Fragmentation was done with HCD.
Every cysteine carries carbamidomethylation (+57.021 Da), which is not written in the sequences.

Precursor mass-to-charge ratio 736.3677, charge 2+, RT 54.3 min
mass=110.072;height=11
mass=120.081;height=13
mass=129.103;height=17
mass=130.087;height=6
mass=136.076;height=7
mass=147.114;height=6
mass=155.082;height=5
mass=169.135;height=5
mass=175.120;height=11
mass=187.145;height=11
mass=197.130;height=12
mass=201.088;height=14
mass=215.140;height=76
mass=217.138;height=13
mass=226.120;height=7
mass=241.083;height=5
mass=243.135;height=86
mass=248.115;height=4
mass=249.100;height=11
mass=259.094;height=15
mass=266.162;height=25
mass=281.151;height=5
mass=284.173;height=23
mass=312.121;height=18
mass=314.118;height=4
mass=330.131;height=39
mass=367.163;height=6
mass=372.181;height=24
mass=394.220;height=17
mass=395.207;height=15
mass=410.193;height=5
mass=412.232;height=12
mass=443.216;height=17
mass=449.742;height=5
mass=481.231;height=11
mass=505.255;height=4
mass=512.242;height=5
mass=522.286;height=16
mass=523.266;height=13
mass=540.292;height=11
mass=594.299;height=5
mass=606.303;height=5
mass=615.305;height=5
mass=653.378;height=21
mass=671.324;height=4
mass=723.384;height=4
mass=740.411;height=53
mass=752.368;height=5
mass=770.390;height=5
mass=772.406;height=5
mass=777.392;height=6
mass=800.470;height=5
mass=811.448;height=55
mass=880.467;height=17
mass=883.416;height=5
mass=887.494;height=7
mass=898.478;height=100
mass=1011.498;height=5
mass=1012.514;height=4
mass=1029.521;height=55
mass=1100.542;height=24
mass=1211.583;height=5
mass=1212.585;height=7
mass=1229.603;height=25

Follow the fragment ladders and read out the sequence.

For precursor m/z 736.3677 and charge 2+: neutral mass 1470.721 Da.

y series, C-terminal residue first, counted from water plus a proton (19.018):
y1 147.114: +128.096 = K
y2 284.173: +137.059 = H
y3 412.232: +128.059 = Q
y4 540.292: +128.060 = Q
y5 653.378: +113.086 = L/I
y6 740.411: +87.033 = S
y7 811.448: +71.037 = A
y8 898.478: +87.030 = S
y9 1029.521: +131.043 = M
y11 1229.603: +200.082 = a gap, perhaps A + E
Spacing between the final y ion and MH+: 242.13 = a gap, perhaps E + L/I, or K + N

The b series goes from the N-terminus, and its starting value is a proton (1.007):
b2 243.135: +242.128 = a gap, perhaps E + L/I, or K + N
b3 372.181: +129.046 = E
b4 443.216: +71.035 = A

Result: {242.128}EAMSASLQQHK, incomplete where a mass is shown. I and L are not distinguished.

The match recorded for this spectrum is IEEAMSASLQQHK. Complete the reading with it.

IE accounts for the 242.128 gap (calc. 242.127).
The whole peptide comes to 1470.714 Da, against 1470.721 measured.

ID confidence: secure
Identified fragments: imm H (110.072), y(1)-H2O (129.103), y(1)-NH3 (130.087), y(1) (147.114), int EA (201.088), a(2) (215.140), int EE-H2O (241.083), b(2) (243.135), int EE (259.094), y(2)-H2O (266.162), y(2) (284.173), int EEA-H2O (312.121), int EEA (330.131), b(3) (372.181), y(3)-H2O (394.220), y(3)-NH3 (395.207), y(3) (412.232), b(4) (443.216), y(8)²⁺ (449.742), y(4)-NH3 (523.266), y(4) (540.292), y(11)-H2O²⁺ (606.303), y(11)²⁺ (615.305), y(5) (653.378), y(6)-NH3 (723.384), y(6) (740.411), y(7) (811.448), y(8)-H2O (880.467), y(8) (898.478), y(9) (1029.521), y(11)-H2O (1211.583), y(11)-NH3 (1212.585), y(11) (1229.603)